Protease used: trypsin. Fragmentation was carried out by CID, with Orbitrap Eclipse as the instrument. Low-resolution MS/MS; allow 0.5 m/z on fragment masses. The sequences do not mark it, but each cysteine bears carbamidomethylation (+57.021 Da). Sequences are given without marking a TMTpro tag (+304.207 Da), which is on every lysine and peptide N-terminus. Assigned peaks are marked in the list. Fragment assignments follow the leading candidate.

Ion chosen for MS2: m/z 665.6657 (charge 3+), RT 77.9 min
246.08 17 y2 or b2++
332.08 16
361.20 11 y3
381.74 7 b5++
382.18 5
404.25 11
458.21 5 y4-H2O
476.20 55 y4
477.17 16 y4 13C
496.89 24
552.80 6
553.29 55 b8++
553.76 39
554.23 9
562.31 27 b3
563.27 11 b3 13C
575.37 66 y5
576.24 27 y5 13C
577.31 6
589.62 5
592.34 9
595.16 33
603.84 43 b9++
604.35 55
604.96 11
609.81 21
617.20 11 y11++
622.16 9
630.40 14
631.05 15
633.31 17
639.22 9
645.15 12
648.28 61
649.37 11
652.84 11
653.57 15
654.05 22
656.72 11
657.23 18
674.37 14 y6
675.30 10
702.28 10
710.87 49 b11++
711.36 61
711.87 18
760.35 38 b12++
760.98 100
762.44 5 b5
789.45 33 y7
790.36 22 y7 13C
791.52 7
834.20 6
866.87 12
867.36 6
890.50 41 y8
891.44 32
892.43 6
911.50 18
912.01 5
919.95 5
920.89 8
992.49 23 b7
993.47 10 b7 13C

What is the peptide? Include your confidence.
DAAVTDDLTDVVDDAR (very high, 99%)